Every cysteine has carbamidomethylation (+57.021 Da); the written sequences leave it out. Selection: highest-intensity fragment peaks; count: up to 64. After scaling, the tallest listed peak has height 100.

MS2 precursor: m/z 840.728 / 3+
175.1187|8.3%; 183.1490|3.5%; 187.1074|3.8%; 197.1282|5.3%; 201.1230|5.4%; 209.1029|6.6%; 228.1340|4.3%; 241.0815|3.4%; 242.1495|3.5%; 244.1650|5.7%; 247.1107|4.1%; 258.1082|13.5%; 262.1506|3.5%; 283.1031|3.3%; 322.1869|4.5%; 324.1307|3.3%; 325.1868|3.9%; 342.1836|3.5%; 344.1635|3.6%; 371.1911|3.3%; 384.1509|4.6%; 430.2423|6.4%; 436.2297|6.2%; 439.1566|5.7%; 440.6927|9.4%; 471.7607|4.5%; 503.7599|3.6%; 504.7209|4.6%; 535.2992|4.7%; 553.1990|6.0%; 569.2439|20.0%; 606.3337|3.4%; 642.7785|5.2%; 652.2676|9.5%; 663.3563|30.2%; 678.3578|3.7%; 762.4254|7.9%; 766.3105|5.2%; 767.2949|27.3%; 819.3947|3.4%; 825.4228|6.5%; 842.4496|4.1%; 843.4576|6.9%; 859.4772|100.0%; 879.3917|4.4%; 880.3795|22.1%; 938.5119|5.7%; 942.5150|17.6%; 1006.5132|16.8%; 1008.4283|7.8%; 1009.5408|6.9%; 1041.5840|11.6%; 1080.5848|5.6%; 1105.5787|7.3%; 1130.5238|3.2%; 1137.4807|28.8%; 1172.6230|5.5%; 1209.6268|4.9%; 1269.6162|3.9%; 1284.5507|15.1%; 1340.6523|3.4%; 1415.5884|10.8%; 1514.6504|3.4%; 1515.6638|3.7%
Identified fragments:
- 175.1187: y1
- 322.1869: y2
- 436.2297: y3
- 535.2992: y4
- 606.3337: y5
- 663.3563: y6
- 762.4254: y7
- 859.4772: y8
- 430.2423: y8 2+
- 1006.5132: y9
- 503.7599: y9 2+
- 1105.5787: y10
- 209.1029: b2
- 324.1307: b3
- 439.1566: b4
- 553.1990: b5
- 652.2676: b6
- 767.2949: b7
- 384.1509: b7 2+
- 880.3795: b8
- 440.6927: b8 2+
- 1008.4283: b9
- 504.7209: b9 2+
- 1137.4807: b10
- 569.2439: b10 2+
- 1284.5507: b11
- 642.7785: b11 2+
- 1415.5884: b12
- 1514.6504: b13
- 842.4496: y8-NH3
- 942.5150: y9-CH4SO
- 471.7607: y9-CH4SO 2+
- 1041.5840: y10-CH4SO
- 1172.6230: y11-CH4SO
- 819.3947: p-CH4SO 3+
- 197.1282: PV internal
- 228.1340: VGA internal
- 242.1495: IQ internal
- 247.1107: VM(ox) internal
- 258.1082: QE internal
- 325.1868: PVGA internal
- 344.1635: VM(ox)P internal
- 371.1911: IQE internal
- 1515.6638: b13 isotope
Proposed sequence: HADN(deam)NVDIQEFMVM(ox)PVGAVNFR (90%) / HADNN(deam)VDIQEFMVM(ox)PVGAVNFR (5%)
Matched intensity: 84%
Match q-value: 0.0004
Species: Tepidimicrobium xylanilyticum
Residues the ladder does not order: H1-A2

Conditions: For digestion, trypsin was used. For these measurements the instrument was Q Exactive and fragmentation was done by HCD.